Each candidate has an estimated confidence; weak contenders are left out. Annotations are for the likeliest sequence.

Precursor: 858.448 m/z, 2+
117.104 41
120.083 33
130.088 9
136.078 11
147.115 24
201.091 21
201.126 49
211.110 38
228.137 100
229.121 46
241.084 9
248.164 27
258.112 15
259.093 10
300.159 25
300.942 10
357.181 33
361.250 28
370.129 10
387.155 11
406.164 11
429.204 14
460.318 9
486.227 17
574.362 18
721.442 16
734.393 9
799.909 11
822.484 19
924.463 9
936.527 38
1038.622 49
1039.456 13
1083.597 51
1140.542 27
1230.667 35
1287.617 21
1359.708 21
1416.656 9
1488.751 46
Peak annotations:
147.115 y1
248.164 y2
361.250 y3
460.318 y4
574.362 y5
822.484 y7
936.527 y8
1083.597 y9
1230.667 y10
1359.708 y11
1488.751 y12
228.137 b2
357.181 b3
486.227 b4
130.088 y1-NH3
799.909 y13-H2O^2
211.110 b2-NH3
258.112 int. QE
387.155 int. QEE
406.164 int. EEF
120.083 imm(F)
Interpretation: VQEEFFNTFNVLTK (confidence 99%)
Chemical formula: C80H118N18O24; Theoretical neutral mass: 1714.8566 Da; Matched intensity: 60%; Bonds covered: 11 of 13; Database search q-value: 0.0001; Observed mass: 1714.881 Da; Order taken from the database: V1-Q2, T8-F9

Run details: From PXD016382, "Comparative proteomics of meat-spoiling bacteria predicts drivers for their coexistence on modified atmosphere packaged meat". The sample: material: bacterial cells; medium: meat simulation medium; time: exponential growth phase. Digestion of the proteins employed trypsin. MS instrument: Q Exactive HF-X | fragmentation: HCD.